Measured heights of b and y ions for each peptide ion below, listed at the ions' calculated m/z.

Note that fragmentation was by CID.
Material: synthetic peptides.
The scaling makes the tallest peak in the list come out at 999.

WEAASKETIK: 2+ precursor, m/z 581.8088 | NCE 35
260.197 16 y2
309.695 1 y5++
316.129 270 b2
337.169 1 b6++
353.211 15 y6++
361.245 63 y3
387.166 132 b3
401.690 1 b7++
424.248 299 y8++
458.203 35 b4
488.769 70 y9++
490.287 63 y4
508.756 13 b9++
545.235 17 b5
618.382 55 y5
673.330 22 b6
705.414 232 y6
776.451 256 y7
802.373 59 b7
847.488 999 y8
903.421 32 b8
976.531 89 y9
1016.505 105 b9

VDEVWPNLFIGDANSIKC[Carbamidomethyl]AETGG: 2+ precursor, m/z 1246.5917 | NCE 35
363.151 4 y4
434.188 4 y5
443.214 63 b4
554.259 8 y11++
594.219 46 y6
629.293 214 b5
640.283 10 y13++
696.825 14 y14++
722.314 333 y7
726.346 65 b6
770.359 18 y15++
835.398 77 y8
840.389 51 b7
883.923 32 y17++
922.430 110 y9
949.986 37 b17++
953.473 184 b8
1030.001 37 b18++
1036.473 189 y10
1065.520 96 b19++
1075.023 79 y20++
1100.541 175 b9
1107.510 313 y11
1130.041 181 b20++
1197.057 137 y22++
1213.625 309 b10
1222.537 87 y12
1270.647 40 b11
1279.558 579 y13
1385.674 58 b12
1392.642 342 y14
1456.711 93 b13
1539.711 321 y15
1570.754 67 b14
1652.795 72 y16
1657.786 34 b15
1766.838 86 y17
1770.870 143 b16
1863.891 999 y18
1898.965 48 b17

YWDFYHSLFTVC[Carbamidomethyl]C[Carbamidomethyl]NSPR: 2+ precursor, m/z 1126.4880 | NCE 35
350.150 22 b2
359.204 22 y3
465.177 124 b3
473.247 23 y4
497.216 5 y8++
612.245 54 b4
630.280 33 b9++
633.277 113 y5
730.338 206 b11++
739.337 163 y12++
775.309 80 b5
793.308 566 y6
810.353 30 b12++
820.869 121 y13++
890.368 29 b13++
892.376 292 y7
894.403 229 y14++
912.367 448 b6
947.390 22 b14++
951.917 232 y15++
993.424 731 y8
999.400 237 b7
1044.956 31 y16++
1112.484 265 b8
1140.492 725 y9
1253.577 468 y10
1259.552 347 b9
1340.609 999 y11
1360.600 83 b10
1459.668 195 b11
1477.667 715 y12
1619.699 30 b12
1640.731 159 y13
1779.729 4 b13
1787.799 13 y14
1893.772 29 b14
1980.804 26 b15